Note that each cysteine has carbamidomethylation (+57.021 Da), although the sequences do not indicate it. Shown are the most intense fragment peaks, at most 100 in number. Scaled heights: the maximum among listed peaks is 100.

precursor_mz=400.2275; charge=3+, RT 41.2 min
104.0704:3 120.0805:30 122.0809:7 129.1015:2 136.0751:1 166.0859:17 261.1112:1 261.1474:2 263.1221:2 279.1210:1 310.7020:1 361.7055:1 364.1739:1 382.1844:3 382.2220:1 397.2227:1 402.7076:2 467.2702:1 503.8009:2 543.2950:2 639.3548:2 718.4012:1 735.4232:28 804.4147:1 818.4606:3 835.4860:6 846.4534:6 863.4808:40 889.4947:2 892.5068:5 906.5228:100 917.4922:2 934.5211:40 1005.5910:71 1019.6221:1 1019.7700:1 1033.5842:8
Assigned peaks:
- 166.09: y1
- 543.30: y9^2
- 310.70: b5^2
- 735.42: b6
- 863.48: b7
- 934.52: b8
- 1033.58: b9
- 718.40: b6-NH3
- 846.45: b7-NH3
- 917.49: b8-NH3
- 835.49: a7
- 906.52: a8
- 1005.59: a9
- 120.08: Imm-F
Peptide call: LPRPRDQAVF, probability 0.99
Modified residues: none
Calculated mass: 1197.6618 Da
From protein: Major vault protein (MVP, Q14764)
Neutral mass: 1197.661 Da
Residues whose order the peaks leave open: P2-R5

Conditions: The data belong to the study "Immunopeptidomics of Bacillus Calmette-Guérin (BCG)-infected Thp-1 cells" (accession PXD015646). Conditions of this sample: organism: Homo sapiens infected with Mycobacterium bovis BCG; strain: THP-1; material: macrophage-like cells (PMA-differentiated); treatment: infection with BCG-GFP; extract: HLA class I-bound peptides (W6/32 immunoprecipitation); fraction: pooled odd HPLC fractions. The peptides were measured without protease digestion. The instrument was Orbitrap Fusion Lumos.